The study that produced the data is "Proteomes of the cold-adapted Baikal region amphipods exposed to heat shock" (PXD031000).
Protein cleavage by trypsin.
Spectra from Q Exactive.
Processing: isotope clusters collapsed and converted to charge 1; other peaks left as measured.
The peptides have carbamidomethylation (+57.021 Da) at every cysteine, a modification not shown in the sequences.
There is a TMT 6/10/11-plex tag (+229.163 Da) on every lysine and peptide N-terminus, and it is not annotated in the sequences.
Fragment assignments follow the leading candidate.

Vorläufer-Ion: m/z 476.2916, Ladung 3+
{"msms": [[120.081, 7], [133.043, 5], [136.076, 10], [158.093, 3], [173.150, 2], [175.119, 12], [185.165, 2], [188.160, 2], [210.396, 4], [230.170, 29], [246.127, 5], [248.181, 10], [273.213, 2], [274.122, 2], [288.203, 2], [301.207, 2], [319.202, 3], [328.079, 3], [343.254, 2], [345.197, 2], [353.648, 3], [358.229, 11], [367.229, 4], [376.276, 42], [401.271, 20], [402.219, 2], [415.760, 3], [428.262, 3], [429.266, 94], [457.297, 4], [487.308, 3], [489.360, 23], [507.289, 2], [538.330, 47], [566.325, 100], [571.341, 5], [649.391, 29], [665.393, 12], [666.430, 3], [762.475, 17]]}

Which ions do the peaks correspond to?
376.276 is y1 +K; 489.360 is y2 +I; 649.391 is y3 +C; 762.475 is y4 +L; 301.207 is b1 +A; 358.229 is b2 +G; 429.266 is b3 +A; 566.325 is b4 +H; 665.393 is b5 +V; 273.213 is a1; 401.271 is a3; 538.330 is a4; 246.127 is internal LC-CO; 274.122 is internal LC; 133.043 is imm. C(cam); 230.170 is cleaved tag

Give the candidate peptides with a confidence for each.
AGAHVLCIK (0.99)

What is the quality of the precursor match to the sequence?
Using the theoretical m/z of 476.2917, one obtains an error of -0.2 ppm.

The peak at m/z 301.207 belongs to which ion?
Peak at m/z 301.207, assigned b1: the first residue (A), charge 1+.

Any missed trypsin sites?
None.

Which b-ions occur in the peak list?
b1, b2, b3, b4 and b5.